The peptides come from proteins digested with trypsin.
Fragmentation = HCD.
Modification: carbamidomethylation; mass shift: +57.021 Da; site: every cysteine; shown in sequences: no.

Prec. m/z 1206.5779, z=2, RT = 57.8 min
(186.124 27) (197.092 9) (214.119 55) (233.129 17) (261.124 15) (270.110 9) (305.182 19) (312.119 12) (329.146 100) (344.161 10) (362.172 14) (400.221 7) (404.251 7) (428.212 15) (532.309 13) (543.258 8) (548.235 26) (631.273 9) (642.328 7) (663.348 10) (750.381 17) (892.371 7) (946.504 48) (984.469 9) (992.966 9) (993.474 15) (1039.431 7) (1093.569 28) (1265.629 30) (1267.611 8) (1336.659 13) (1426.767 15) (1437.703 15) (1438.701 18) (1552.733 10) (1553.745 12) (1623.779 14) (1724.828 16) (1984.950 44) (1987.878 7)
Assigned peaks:
305.18,y3
404.25,y4
532.31,y5
663.35,y6
750.38,y7
946.50,y9
1093.57,y10
1265.63,y12
1336.66,y13
1437.70,y14
1552.73,y15
1623.78,y16
1724.83,y17
1984.95,y19
992.97,y19++
214.12,b2
329.15,b3
428.21,b4
197.09,b2-NH3
312.12,b3-NH3
186.12,a2
400.22,a4
233.13,PY-CO internal
261.12,PY internal
344.16,PYT-H2O internal
362.17,PYT internal
543.26,PVSMQ internal
548.24,PYTAD internal
642.33,PVSMQV internal
993.47,y19++ isotope
1438.70,y14 isotope
1553.75,y15 isotope
Sequence: NVDVPYTADTAGDFPVSMQVSAK - 99%
Mods: none
Formula: C105H162N26O37S
Calculated monoisotopic mass: 2411.1315 Da
Precursor mass error: +4.0 ppm
Intensity explained: 90%
Backbone bonds with an ion: 16 of 22
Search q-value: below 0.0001
Order not fixed by the main ion series: N1-V2, P5-Y6, G12-D13, P15-V16, S21-K23